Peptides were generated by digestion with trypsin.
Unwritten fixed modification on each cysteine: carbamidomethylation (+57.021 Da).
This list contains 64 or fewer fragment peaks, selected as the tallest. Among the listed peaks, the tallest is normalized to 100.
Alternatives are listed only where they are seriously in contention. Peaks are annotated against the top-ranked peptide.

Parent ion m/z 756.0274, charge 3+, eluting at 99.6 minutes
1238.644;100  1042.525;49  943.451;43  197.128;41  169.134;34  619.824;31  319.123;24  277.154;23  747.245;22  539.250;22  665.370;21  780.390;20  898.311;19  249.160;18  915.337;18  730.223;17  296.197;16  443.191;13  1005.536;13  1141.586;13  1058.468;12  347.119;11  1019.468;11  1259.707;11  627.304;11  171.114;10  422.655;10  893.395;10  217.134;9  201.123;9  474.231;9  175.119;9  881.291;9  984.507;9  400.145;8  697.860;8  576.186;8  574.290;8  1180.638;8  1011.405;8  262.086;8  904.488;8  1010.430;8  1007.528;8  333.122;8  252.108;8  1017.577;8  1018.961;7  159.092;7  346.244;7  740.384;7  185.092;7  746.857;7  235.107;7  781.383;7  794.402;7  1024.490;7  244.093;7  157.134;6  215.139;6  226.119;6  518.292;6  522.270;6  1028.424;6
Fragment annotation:
346.24  y3 +AKK
518.29  y5 +GD
665.37  y6 +F
780.39  y7 +D
943.45  y8 +Y
1042.53  y9 +V
1141.59  y10 +V
1238.64  y11 +P
619.82  y11++
347.12  b2 +CW
576.19  b4 +ND
747.25  b6 +NG
915.34  b8 +PA
1028.42  b9 +I
730.22  b6-NH3
898.31  b8-NH3
1010.43  b9-H2O
1011.41  b9-NH3
319.12  a2
169.13  PV-CO internal
197.13  PV internal
226.12  GPA internal
244.09  GDA internal
296.20  PVV internal
574.29  PVVYD internal
159.09  immonium W
Hits:
* CWNDNGPAIPVVYDFGDAKK, probability 99%
Theoretical neutral mass: 2265.0525 Da
Mass error: +3.5 ppm
Source protein: Intelectin-2 (ITLN2, Q8WWU7)
Precursor neutral mass: 2265.060 Da
Order not shown by the fragments: C1-W2, N3-D4, N5-G6, P7-A8, G16-D17, A18-K20